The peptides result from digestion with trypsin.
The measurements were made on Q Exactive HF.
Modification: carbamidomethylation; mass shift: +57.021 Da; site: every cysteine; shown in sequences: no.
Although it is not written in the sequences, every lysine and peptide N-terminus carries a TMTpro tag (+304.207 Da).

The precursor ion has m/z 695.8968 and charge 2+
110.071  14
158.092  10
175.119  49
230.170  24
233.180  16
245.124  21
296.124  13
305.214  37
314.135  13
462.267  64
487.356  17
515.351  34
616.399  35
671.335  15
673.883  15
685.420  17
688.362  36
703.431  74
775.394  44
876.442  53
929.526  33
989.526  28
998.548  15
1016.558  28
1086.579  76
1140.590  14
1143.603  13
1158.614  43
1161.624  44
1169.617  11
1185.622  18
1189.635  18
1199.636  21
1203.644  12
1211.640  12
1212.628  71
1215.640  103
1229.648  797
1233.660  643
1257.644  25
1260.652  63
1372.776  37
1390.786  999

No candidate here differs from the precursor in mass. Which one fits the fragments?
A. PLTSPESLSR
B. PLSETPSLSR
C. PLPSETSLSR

Choice A, PLTSPESLSR. Matched b and y ions per candidate: 11 for A, 7 for B and 7 for C.

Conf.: confident
Peak labels: 175.119 (y1) | 462.267 (y4) | 688.362 (y6) | 775.394 (y7) | 876.442 (y8) | 989.526 (y9) | 515.351 (b2) | 616.399 (b3) | 703.431 (b4) | 929.526 (b6) | 1016.558 (b7) | 158.092 (y1-17) | 245.124 (y2-17) | 671.335 (y6-17) | 685.420 (b4-18) | 998.548 (b7-18) | 487.356 (a2) | 1390.786 (parent) | 305.214 (cleaved tag)